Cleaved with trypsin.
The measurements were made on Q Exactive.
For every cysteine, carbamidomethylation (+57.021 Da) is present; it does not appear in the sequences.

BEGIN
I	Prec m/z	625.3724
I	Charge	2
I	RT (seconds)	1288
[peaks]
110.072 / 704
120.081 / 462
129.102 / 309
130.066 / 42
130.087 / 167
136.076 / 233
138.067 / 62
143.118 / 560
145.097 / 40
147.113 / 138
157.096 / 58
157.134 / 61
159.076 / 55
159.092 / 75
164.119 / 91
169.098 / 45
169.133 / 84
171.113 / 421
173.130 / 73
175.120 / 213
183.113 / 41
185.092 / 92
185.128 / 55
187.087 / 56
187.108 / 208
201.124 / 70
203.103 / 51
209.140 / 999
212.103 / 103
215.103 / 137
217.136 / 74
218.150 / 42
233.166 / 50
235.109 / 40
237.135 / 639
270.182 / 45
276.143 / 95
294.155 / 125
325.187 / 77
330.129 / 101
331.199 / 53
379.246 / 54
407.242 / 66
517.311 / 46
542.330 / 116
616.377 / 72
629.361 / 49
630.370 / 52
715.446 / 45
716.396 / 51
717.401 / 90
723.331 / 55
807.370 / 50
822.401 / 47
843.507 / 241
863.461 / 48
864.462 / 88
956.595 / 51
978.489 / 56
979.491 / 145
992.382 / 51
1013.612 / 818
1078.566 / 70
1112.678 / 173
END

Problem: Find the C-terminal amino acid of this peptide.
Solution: The residue is arginine (R).

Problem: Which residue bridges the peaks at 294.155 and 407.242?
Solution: With a residue mass of 113.084, leucine or isoleucine (L/I) matches the gap of 113.087.

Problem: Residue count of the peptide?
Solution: The peptide has 13 residues.

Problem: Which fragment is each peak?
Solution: {"110.072": "Imm-H", "129.102": "internal VG-CO", "157.096": "internal VG", "157.134": "internal AI-CO", "175.120": "y1", "185.128": "internal AI", "209.140": "a2", "237.135": "b2", "276.143": "b3-H2O", "294.155": "b3", "379.246": "a4", "407.242": "b4", "517.311": "y5", "616.377": "y6", "715.446": "y7", "843.507": "y9", "956.595": "y10", "1013.612": "y11", "1112.678": "y12"}

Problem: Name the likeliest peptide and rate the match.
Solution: HVGIGAVVGAITR [firm]
Apparently also in the isolation window: AVVDFSSPNIAK/2 at m/z 624.34, with y1 147.113, b2 171.113, y2 218.150, b3 270.182, y5 542.330, y6 629.361, y7 716.396, y8 863.461, y9 978.489